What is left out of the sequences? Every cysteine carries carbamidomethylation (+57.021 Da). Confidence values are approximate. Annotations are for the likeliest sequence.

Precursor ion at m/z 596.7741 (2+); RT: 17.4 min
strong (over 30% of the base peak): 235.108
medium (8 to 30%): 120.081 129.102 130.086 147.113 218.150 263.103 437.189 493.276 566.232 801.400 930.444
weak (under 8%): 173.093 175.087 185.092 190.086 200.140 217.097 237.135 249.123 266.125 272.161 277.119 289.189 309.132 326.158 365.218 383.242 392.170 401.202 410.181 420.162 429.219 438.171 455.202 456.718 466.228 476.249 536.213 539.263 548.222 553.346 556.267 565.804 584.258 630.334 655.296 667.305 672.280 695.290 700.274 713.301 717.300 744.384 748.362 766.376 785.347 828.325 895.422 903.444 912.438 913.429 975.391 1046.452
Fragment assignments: a2 (235.108) | y7 (801.400) | b2 (263.103) | y1 (147.113) | y8 (930.444) | imm F (120.081) | y1-H2O (129.102) | y1-NH3 (130.086) | y2 (218.150) | y4 (493.276) | int. GNHQ (437.189) | y5 (630.334) | int. HQ (266.125) | b7 (828.325) | y3 (365.218) | y8-H2O++ (456.718) | y4-NH3 (476.249) | y8-NH3 (913.429) | b8 (975.391) | y7++ (401.202) | y8-H2O (912.438) | int. FE-CO (249.123) | int. EGNH (438.171) | y9++ (539.263) | b6 (700.274) | int. GNH (309.132) | y2-H2O (200.140) | y6 (744.384) | int. FE (277.119)
Proposed sequence: DFEGNHQFAK
Probability: 0.99
Runners-up: none found
Modifications: none
Elemental formula: C53H73N15O17
Calculated monoisotopic mass: 1191.5309 Da
Error: +2.3 ppm
Share of listed intensity explained: 72%
From protein: Ficolin-1 (FCN1, O00602)
Protein's organism: Homo sapiens
Precursor neutral mass: 1191.534 Da

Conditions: Sample species: Homo sapiens. Sample details: clinical group: histologically normal; time: adult; material: monocytes; extract: basic reversed-phase peptide fractionation; method: basic reversed-phase fractionation, LTQ Orbitrap Elite; fraction: 15. MS/MS fragmentation: HCD.